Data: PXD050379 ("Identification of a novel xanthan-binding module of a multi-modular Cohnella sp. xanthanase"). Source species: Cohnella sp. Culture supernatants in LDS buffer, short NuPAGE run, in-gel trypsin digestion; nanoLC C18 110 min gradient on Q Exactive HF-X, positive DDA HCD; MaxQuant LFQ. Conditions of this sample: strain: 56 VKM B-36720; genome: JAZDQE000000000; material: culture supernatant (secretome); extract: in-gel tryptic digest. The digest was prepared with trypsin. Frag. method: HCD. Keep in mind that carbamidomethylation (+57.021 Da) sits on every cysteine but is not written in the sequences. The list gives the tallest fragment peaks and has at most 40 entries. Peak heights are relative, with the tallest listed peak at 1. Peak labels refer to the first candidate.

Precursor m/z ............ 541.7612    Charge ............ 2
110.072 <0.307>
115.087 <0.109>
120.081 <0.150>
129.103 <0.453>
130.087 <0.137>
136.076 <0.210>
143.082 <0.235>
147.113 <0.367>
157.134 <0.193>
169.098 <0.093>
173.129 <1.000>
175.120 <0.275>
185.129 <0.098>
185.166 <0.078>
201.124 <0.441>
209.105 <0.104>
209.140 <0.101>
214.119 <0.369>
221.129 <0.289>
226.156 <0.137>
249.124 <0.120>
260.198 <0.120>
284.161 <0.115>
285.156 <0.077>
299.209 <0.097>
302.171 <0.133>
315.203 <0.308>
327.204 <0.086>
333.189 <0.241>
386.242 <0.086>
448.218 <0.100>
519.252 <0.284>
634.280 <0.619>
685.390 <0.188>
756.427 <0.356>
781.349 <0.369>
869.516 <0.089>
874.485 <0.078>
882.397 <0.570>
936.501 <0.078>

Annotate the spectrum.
{"175.120": "y1+ +R", "333.189": "y3+ +TG", "448.218": "y4+ +D", "519.252": "y5+ +A", "634.280": "y6+ +D", "781.349": "y7+ +F", "882.397": "y8+ +T", "201.124": "b2+ +SL", "302.171": "b3+ +T", "284.161": "b3-H2O+", "173.129": "a2+", "221.129": "internal TF-CO", "249.124": "internal TF", "120.081": "imm. F"}

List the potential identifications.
{"SLTFDADTGR": "secure"}

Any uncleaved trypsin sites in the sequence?
Zero missed sites.

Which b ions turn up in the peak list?
b2 and b3.

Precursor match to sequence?
The error is +3.5 ppm, given a calculated m/z of 541.7593.